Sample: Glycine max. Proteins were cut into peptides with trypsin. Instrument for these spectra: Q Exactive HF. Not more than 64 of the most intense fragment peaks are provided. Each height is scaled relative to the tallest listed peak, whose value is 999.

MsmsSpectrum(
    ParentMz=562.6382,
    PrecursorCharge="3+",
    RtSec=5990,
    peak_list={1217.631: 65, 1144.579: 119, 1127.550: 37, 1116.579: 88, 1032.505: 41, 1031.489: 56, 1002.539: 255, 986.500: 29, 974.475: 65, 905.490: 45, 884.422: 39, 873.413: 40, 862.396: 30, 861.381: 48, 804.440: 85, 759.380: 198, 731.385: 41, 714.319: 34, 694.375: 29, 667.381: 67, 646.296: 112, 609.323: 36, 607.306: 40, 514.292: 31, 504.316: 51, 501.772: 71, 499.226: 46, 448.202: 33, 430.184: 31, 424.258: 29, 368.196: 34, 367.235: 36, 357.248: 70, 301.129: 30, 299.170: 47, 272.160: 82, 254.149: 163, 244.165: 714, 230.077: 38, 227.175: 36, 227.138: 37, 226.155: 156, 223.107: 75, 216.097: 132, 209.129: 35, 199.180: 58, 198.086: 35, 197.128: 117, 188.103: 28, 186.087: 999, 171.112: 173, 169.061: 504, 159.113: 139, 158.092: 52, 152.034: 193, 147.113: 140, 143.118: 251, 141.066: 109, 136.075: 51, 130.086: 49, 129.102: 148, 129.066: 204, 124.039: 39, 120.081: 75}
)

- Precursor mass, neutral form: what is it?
  Mass (neutral) 1684.893 Da, computed as (m/z − 1.00728) × 3.

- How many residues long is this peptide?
  Residue count: 15.

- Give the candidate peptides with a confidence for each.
  GQIGITNPTHYFLPK, probability 99%

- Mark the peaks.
  b2	186.09
y2	244.17
b2-NH3	169.06
y8	1002.54
int(IG-CO)	143.12
int(PTHYFL)	759.38
int(IG)	171.11
int(GIT-H2O)	254.15
y2-H2O	226.16
y1-H2O	129.10
y1	147.11
int(TN)	216.10
int(PTHYF)	646.30
y9	1116.58
y6	804.44
int(GIT)	272.16
immonium F	120.08
y8^2	501.77
y3	357.25
y5	667.38
y10	1217.63
a2	158.09
immonium Y	136.08
y4	504.32
y1-NH3	130.09
b3	299.17
int(PTHY)	499.23
y7	905.49
y2-NH3	227.14
y10^2	609.32
int(TN-H2O)	198.09
int(HY)	301.13
y12^2	694.38
int(TN-CO)	188.10

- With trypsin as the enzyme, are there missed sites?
  Zero.

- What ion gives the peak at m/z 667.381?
  The peak at m/z 667.381 is assigned to y5, which represents the last 5 residues (YFLPK), charge 1+.

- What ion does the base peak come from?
  Ion: b2. m/z: 186.087. Corresponds to the first 2 residues (GQ), charge 1+.